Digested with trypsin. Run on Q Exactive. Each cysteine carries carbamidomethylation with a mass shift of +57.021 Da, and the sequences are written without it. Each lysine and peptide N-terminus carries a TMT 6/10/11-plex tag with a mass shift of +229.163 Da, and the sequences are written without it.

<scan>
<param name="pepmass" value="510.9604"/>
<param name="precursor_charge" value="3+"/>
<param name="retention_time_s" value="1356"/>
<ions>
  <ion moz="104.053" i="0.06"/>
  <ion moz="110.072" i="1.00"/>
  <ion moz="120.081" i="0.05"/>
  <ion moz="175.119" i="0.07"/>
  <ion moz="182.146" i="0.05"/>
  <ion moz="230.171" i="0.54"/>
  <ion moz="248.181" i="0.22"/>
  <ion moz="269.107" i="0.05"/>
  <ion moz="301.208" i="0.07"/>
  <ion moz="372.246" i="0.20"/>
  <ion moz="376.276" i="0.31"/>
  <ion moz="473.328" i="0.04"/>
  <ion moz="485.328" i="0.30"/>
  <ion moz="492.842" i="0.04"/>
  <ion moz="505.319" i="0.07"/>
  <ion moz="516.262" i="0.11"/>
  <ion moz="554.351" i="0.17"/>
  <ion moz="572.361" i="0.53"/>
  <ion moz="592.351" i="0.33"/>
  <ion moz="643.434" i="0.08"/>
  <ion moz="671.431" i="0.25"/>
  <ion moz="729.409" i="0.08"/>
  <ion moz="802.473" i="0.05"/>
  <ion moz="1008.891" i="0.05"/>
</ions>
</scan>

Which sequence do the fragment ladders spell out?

The precursor m/z of 510.9604 at charge 3+ translates to a neutral mass of 1529.859 Da.

For the y series, read from the C-terminus and start from water plus a proton (19.018):
y1 376.276: +357.258 = K(+229.16)
y2 505.319: +129.043 = E
y3 592.351: +87.032 = S
y4 729.409: +137.058 = H
Between the last y ion and the whole peptide (MH+): 801.46 = an open gap

Starting from a proton (1.007), the b series reads from the N-terminus:
b1 301.208: +300.201 = A with the terminal +229.16
b2 372.246: +71.038 = A
b3 485.328: +113.082 = L/I
b4 572.361: +87.033 = S
b5 671.431: +99.070 = V
b6 802.473: +131.042 = M

The match is AALSVMHSEK (calculated mass 1529.864 Da). The steps do not tell L from I, so the letters chosen there are not shown by the ladders.

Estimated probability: 0.99
Peaks accounted for: 110.072 (immonium H), 230.171 (tag ion), 572.361 (b4+), 592.351 (y3+), 376.276 (y1+), 485.328 (b3+), 671.431 (b5+), 372.246 (b2+), 554.351 (b4-H2O+), 729.409 (y4+), 643.434 (a5+), 505.319 (y2+), 301.208 (b1+), 104.053 (immonium M), 802.473 (b6+), 269.107 (MH internal)